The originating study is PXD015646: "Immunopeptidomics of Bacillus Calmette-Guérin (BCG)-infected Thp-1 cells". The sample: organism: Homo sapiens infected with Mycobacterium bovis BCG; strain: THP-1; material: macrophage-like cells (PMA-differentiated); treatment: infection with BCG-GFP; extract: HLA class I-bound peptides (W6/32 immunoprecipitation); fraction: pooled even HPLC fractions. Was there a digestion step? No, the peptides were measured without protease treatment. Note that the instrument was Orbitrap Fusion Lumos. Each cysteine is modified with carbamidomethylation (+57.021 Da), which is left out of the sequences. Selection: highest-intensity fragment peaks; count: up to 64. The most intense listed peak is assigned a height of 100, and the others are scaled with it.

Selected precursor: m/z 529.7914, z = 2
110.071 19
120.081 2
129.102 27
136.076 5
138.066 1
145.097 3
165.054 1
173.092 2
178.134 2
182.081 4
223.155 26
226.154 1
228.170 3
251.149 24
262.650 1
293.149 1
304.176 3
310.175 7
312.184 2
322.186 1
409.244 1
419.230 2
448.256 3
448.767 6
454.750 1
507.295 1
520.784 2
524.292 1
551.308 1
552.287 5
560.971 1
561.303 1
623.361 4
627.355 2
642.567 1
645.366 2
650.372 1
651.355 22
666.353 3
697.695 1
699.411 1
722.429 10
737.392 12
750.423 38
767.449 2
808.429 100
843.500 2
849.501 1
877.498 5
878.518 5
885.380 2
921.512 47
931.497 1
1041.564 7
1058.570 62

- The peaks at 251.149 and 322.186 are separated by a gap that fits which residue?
  The peaks are 71.037 apart, matching alanine (A) with residue mass 71.037.

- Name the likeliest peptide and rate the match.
  HLAASRLQY, probability 99%

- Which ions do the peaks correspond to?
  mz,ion
182.08,y1
666.35,y5
737.39,y6
808.43,y7
921.51,y8
251.15,b2
322.19,b3
877.50,b8
304.18,b3-H2O
223.16,a2
849.50,a8
520.78,precursor-H2O^2
1058.57,precursor
110.07,immonium H
136.08,immonium Y

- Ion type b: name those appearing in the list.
  b2, b3 and b8.

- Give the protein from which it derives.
  Ubiquitin carboxyl-terminal hydrolase 9X (USP9X, Q93008, Homo sapiens), residues 1653 to 1661.